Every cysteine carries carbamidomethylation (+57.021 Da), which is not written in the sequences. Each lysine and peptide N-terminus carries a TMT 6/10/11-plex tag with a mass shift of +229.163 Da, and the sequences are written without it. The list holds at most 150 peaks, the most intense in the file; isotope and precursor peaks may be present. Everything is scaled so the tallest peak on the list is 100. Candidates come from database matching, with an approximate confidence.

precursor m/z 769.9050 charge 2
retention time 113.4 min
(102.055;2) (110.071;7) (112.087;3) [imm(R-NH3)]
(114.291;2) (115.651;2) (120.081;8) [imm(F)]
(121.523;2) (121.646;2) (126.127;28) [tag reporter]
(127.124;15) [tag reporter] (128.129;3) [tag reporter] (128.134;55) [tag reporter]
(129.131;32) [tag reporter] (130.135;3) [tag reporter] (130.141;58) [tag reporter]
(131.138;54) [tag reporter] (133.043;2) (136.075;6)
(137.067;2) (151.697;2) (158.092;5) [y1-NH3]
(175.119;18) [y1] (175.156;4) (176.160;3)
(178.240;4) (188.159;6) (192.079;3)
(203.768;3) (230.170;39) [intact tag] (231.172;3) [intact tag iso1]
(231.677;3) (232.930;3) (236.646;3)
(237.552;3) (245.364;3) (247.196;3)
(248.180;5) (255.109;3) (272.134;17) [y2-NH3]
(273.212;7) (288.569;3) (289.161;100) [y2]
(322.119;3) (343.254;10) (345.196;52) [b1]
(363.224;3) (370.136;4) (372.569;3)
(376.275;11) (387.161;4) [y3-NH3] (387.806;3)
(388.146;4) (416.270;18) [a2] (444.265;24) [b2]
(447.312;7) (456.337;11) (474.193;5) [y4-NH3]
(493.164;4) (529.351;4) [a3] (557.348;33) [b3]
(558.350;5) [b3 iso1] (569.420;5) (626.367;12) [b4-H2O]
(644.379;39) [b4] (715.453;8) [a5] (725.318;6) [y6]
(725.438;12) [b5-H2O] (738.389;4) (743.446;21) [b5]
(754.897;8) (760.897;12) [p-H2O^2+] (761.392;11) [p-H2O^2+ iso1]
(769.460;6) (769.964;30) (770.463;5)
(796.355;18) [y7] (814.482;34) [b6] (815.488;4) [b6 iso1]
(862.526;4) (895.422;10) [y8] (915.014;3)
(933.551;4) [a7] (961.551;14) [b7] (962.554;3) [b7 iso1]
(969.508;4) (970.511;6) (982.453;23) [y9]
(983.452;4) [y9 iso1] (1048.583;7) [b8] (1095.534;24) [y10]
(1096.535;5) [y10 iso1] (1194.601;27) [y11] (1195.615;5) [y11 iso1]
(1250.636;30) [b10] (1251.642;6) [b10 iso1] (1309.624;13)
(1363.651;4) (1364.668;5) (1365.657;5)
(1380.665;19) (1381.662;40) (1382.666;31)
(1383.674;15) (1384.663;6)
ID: DVLSVAFSSDNR
Probability: 99%
Modifications: only the fixed ones
Share of listed intensity explained: 72%
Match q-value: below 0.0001
Protein: Small ribosomal subunit protein RACK1 (RACK1, A0ABI7Z9T3)
Protein positions: 214-225
Species: Felis catus
Observed mass: 1537.795 Da
Stretches of unproven order: S9-D10

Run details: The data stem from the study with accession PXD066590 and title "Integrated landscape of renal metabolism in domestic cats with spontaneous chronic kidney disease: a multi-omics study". The sample material stems from Felis catus. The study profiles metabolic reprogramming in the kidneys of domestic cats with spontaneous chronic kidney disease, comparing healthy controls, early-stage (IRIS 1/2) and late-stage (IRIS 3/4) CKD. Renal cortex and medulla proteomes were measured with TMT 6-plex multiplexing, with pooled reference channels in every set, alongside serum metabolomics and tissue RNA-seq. The sample: material: kidney cortex. Cleaved with trypsin. The measurements were made on Orbitrap Fusion Lumos.